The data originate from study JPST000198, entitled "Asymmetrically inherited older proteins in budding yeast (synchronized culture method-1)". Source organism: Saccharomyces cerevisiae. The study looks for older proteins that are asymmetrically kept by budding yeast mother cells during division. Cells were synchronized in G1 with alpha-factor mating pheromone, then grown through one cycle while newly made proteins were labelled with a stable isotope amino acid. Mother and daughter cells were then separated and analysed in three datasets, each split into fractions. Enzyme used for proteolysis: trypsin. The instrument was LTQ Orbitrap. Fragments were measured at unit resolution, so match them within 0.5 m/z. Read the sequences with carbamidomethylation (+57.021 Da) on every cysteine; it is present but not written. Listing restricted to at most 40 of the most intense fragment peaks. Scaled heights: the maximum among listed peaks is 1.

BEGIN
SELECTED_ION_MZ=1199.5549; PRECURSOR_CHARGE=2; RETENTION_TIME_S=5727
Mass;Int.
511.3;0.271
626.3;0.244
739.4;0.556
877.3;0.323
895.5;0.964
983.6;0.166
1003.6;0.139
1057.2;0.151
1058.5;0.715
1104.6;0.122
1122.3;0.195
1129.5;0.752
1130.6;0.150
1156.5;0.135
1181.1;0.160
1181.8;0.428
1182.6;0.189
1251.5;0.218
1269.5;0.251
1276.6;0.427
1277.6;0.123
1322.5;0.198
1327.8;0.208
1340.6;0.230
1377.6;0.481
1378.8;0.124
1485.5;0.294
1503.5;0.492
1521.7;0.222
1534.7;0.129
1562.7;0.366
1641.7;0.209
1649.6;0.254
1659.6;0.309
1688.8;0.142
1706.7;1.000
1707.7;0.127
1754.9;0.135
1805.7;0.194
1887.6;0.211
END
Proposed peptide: GDIFCVGSGQTFAYGVLDSNYK
Match probability: 99%
Runners-up: -
Modifications: only the fixed ones | Molecular formula: C107H156N26O35S | Calculated mass: 2397.0947 Da | Backbone bonds with an ion: 14 of 21 | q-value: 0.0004 | Protein match: Proteasome subunit beta type-5 (PRE2, P30656) | Residues: 199-220 | Observed mass: 2397.095 Da | Residues the ladder does not order: G1-I3, G9-Q10, G15-V16, S19-K22
Peak annotations:
- 511.3: y4
- 626.3: y5
- 739.4: y6
- 895.5: y8
- 1058.5: y9
- 1129.5: y10
- 1276.6: y11
- 1377.6: y12
- 1562.7: y14
- 1649.6: y15
- 1706.7: y16
- 1805.7: y17
- 983.6: y18++
- 1057.2: y19++
- 1122.3: b11
- 1269.5: b12
- 1340.6: b13
- 1503.5: b14
- 1659.6: b16
- 1887.6: b18
- 877.3: y8-H2O
- 1688.8: y16-H2O
- 1251.5: b12-H2O
- 1322.5: b13-H2O
- 1485.5: b14-H2O
- 1641.7: b16-H2O
- 1754.9: b17-H2O
- 1104.6: y20-H2O++ or b11-H2O
- 1130.6: y10 M+1
- 1277.6: y11 M+1
- 1378.8: y12 M+1
- 1707.7: y16 M+1